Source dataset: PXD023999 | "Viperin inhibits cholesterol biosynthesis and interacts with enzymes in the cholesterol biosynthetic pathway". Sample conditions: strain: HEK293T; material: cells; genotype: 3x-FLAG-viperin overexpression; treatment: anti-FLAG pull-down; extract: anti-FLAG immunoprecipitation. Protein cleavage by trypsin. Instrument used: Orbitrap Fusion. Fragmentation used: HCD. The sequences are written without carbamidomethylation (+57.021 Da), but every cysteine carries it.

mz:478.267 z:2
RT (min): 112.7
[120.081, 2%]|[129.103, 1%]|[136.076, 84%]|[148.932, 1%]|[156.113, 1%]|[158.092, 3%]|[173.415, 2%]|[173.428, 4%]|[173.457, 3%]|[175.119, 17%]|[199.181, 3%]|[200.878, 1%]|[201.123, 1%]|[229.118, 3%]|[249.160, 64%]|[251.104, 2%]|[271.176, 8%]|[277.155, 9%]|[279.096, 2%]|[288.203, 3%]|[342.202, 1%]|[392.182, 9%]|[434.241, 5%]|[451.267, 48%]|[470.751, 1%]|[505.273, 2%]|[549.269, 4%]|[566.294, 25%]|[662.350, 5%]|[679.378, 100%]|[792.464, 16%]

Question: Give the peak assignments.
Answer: y1 175.119, y2 288.203, y3 451.267, y4 566.294, y5 679.378, y6 792.464, b2 277.155, y1-NH3 158.092, y2-NH3 271.176, y3-NH3 434.241, y4-NH3 549.269, y5-NH3 662.350, a2 249.160, internal LD-CO 201.123, internal LD 229.118, internal DY-CO 251.104, internal DY 279.096, internal ILD 342.202, internal LDY 392.182, Y immonium 136.076

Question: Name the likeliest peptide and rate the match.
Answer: YILDYLR [firm, 99%]

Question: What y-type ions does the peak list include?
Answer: y1, y2, y3, y4, y5 and y6.

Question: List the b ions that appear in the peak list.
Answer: b2.

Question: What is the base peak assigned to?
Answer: The peak at m/z 679.378 is the ion y5, which here means the last 5 residues (LDYLR), charge 1+.

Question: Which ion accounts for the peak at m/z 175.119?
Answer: Peak at m/z 175.119, assigned y1: the last residue (R), charge 1+.